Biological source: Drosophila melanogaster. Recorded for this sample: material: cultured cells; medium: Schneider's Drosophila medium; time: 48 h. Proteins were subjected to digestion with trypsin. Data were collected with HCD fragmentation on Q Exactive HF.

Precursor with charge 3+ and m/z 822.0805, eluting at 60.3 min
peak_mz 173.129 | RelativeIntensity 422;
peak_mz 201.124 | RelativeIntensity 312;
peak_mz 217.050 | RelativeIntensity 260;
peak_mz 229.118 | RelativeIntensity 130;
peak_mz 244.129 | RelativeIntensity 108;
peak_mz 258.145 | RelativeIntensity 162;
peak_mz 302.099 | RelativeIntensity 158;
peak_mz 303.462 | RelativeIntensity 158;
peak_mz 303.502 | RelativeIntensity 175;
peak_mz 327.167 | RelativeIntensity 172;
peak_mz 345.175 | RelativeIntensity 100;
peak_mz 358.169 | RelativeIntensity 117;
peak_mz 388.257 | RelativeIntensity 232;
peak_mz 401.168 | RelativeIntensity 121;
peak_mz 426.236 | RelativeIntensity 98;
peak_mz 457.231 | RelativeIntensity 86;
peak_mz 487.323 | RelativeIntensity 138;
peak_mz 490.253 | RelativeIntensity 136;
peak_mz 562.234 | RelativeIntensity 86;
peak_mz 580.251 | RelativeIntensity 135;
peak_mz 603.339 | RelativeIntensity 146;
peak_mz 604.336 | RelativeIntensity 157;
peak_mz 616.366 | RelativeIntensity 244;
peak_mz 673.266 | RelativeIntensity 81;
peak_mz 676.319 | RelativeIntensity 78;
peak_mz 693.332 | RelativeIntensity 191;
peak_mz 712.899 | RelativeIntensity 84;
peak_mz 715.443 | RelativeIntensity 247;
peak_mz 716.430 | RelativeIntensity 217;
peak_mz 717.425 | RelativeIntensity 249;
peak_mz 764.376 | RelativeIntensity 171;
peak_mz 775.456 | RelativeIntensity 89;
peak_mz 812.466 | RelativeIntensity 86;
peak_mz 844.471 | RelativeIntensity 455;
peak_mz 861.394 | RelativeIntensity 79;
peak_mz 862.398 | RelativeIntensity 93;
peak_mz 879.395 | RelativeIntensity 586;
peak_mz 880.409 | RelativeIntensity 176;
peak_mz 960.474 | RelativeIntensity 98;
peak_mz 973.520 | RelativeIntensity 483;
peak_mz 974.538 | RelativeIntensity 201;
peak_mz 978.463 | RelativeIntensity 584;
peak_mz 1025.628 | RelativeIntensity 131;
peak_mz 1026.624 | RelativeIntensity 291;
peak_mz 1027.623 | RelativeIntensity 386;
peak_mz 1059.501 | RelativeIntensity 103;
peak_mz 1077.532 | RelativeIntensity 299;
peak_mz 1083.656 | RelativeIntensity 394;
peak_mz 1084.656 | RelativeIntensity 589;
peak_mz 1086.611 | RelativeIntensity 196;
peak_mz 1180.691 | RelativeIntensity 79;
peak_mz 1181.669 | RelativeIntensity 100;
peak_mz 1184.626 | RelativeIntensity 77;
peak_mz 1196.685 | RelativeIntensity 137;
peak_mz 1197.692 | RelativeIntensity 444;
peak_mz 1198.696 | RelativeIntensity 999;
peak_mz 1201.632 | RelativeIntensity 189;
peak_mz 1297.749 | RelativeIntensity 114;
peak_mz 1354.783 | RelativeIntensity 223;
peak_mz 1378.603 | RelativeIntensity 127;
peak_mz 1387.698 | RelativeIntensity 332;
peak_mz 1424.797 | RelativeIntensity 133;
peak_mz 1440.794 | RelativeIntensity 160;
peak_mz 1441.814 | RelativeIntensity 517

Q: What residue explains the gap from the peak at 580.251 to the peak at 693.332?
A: A gap of 113.081 fits leucine or isoleucine (L/I), residue mass 113.084.

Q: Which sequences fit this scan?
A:
- ENHAQIADVVGEDLEEVEVLQK: very strong, 99%

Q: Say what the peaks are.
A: y3 388.257, y4 487.323, y5 616.366, y6 715.443, y7 844.471, y8 973.520, y9 1086.611, y10 1201.632, y12 1387.698, b5 580.251, b6 693.332, b7 764.376, b8 879.395, b9 978.463, b10 1077.532, y2-NH3 258.145, b5-H2O 562.234, b8-H2O 861.394, internal GED 302.099, internal VGED 401.168, internal EVEV 457.231

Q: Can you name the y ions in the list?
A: y3, y4, y5, y6, y7, y8, y9, y10 and y12.

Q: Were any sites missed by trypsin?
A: None.